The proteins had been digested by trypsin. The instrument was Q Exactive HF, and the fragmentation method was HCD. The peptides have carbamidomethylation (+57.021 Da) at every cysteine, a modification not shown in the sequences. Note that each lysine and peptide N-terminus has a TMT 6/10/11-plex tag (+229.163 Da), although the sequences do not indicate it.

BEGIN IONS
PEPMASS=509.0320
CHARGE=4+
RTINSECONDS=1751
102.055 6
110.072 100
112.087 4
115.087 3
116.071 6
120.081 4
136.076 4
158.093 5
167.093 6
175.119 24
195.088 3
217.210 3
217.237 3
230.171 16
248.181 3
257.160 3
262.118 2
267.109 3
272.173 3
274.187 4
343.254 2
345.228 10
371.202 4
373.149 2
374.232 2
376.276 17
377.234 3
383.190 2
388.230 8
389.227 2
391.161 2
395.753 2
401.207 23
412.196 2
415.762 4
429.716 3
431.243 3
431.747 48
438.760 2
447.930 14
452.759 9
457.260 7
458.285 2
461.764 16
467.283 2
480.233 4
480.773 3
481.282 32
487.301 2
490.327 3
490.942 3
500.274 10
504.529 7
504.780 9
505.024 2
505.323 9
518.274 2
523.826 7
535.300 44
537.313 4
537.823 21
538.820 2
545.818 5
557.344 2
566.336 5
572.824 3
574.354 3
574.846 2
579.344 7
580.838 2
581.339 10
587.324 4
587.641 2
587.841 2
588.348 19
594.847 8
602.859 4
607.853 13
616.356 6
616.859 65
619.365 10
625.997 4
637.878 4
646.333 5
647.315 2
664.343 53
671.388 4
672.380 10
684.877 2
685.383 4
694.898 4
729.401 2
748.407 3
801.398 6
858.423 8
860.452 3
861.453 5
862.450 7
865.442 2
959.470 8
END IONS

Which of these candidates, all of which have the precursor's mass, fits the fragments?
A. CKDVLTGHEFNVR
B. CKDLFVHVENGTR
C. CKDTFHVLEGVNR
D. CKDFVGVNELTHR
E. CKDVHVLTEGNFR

CKDVLTGHEFNVR, option A.

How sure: 99%
Identified fragments: 110.072 imm H; 616.859 b7 2+; 664.343 y5; 431.747 b3 2+; 535.300 y4; 481.282 b4 2+; 175.119 y1; 401.207 y6 2+; 537.823 b5 2+; 588.348 b6 2+; 230.171 whole tag; 607.853 b7-H2O 2+; 500.274 b9 3+; 504.780 prec-NH3 4+; 388.230 y3; 858.423 y7; 959.470 y8; 579.344 b6-H2O 2+; 504.529 prec-H2O 4+; 457.260 b8 3+; 801.398 y6; 167.093 int GH-CO; 102.055 imm E; 646.333 y5-H2O; 158.093 y1-NH3; 685.383 b8 2+; 112.087 imm R-NH3; 120.081 imm F; 371.202 y3-NH3; 274.187 y2; 267.109 int HE; 195.088 int GH; 429.716 y7 2+; 257.160 y2-NH3; 373.149 int EFN-H2O; 647.315 y5-NH3; 374.232 b2 2+; 262.118 int FN; 518.274 y4-NH3; 391.161 int EFN